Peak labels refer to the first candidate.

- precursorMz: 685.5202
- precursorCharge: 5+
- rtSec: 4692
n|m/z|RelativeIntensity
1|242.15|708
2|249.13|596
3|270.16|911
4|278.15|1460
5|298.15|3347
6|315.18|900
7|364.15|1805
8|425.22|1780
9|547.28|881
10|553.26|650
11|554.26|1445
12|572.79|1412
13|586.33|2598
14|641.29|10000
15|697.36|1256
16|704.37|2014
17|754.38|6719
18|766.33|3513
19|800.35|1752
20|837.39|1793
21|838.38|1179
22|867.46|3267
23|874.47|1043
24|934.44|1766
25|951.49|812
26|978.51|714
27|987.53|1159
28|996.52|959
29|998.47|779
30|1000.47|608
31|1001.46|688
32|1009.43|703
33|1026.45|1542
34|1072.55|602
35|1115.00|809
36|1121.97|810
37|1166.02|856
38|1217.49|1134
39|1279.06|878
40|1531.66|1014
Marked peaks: 278.15 (y2), 298.15 (b2-NH3), 315.18 (b2), 364.15 (int FSE), 425.22 (y3), 547.28 (y9++), 554.26 (y4), 641.29 (y5), 697.36 (int PEKNLD), 754.38 (y6), 766.33 (b12++), 867.46 (y7), 934.44 (b15-H2O++), 978.51 (y8-H2O), 996.52 (y8), 1001.46 (b8), 1166.02 (b19++), 1279.06 (b21++), 1531.66 (b12)
Sequence: WKGFSEEHNTWEPEKNLDCPELISEFMK (0.90)
Modifications: none
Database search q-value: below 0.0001
Source protein: Chromobox protein homolog 5 (Cbx5, Q61686)
Order taken from the database: W1-K2, G3-H8, N9-E12, P13-C19, M27-K28

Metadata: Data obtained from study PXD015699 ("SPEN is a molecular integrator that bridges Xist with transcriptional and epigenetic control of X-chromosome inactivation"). Species of origin: Mus musculus. Recorded for this sample: material: nuclear extract; extract: GFP-trap immunoprecipitate. Enzyme: trypsin. Precursors were fragmented using HCD; instrument: Q Exactive HF-X.